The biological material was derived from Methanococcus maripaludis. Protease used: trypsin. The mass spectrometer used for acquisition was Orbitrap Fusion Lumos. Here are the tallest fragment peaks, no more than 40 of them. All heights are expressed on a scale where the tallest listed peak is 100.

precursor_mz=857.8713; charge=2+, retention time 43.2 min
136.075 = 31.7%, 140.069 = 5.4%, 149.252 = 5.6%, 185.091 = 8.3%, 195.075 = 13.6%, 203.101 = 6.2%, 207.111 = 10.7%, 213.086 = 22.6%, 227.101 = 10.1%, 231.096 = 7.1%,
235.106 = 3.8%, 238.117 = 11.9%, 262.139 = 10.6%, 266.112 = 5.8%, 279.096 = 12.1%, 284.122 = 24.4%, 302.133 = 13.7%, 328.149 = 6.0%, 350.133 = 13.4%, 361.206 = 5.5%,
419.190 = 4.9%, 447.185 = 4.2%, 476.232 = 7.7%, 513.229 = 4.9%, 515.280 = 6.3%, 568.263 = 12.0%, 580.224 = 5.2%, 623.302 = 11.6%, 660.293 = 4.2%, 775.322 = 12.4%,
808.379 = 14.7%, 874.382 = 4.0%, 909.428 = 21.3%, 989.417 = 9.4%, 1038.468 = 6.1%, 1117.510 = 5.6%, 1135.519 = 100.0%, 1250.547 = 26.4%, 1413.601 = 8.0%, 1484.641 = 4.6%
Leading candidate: ETAYDPETGQFDVDK
Probability: 99%
Competing matches: none
Modifications: none | Formula: C74H107N17O30 | Intensity explained: 83% | Bond coverage: 11 of 14 | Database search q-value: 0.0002 | Neutral mass: 1713.728 Da | Order not fixed by the main ion series: E1-T2, G9-Q10, D14-K15
Fragment annotation:
Imm-Y	136.075
a2	203.101
int. AY-CO	207.111
b2-H2O	213.086
int. PE	227.101
b2	231.096
int. AY	235.106
y2	262.139
int. YD	279.096
b3-H2O	284.122
b3	302.133
int. PET	328.149
int. AYD	350.133
y3	361.206
b4-H2O	447.185
y4	476.232
int. PETGQ	513.229
y10++	568.263
b5	580.224
y5	623.302
int. PETGQF	660.293
y7	808.379
y8	909.428
y9	1038.468
y10-H2O	1117.510
y10	1135.519
y11	1250.547
y12	1413.601
y13	1484.641